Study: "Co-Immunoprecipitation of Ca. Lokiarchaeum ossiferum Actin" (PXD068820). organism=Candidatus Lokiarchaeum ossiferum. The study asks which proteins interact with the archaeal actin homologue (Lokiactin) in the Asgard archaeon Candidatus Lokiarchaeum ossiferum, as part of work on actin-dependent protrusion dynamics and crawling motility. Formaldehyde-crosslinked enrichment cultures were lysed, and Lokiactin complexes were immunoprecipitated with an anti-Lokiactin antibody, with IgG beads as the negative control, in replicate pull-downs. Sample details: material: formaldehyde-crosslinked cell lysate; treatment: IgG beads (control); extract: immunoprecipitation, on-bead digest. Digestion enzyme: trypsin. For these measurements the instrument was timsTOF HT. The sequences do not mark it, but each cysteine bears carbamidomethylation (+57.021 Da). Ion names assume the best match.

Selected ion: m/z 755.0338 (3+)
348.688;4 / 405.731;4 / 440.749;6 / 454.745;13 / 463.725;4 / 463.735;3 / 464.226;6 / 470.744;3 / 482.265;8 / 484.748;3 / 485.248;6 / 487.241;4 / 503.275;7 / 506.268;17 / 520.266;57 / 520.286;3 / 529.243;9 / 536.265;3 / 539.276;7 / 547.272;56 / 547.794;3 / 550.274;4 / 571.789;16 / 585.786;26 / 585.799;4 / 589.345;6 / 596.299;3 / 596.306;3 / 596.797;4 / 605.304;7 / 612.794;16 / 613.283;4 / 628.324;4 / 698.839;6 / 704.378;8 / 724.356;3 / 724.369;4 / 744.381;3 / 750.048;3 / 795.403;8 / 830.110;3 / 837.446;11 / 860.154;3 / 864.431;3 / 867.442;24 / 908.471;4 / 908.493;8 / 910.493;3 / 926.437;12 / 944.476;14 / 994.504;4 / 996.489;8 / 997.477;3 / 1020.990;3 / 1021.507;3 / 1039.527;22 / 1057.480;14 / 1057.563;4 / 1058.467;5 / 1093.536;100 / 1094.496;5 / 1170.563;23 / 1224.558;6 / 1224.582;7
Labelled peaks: b8²⁺ (454.745); b4-H2O (464.226); b9²⁺ (520.266); y9²⁺ (547.272); b10²⁺ (585.786); y5 (589.345); y10²⁺ (612.794); b12²⁺ (698.839); y6 (704.378); b6 (724.369); b7 (837.446); y7 (867.442); b8 (908.493); y8 (996.489); b9-H2O (1021.507); b9 (1039.527); y9 (1093.536); b10 (1170.563); y10 (1224.582)
Call: HTKDELIAMMPEYDAMIVR, secure, 99%
Precursor mass error: -2.3 ppm | Bond coverage: 9 of 18 | Protein: Glyoxylate reductase (NEF87_002044, A0ABY6HQJ2) | Neutral mass: 2262.080 Da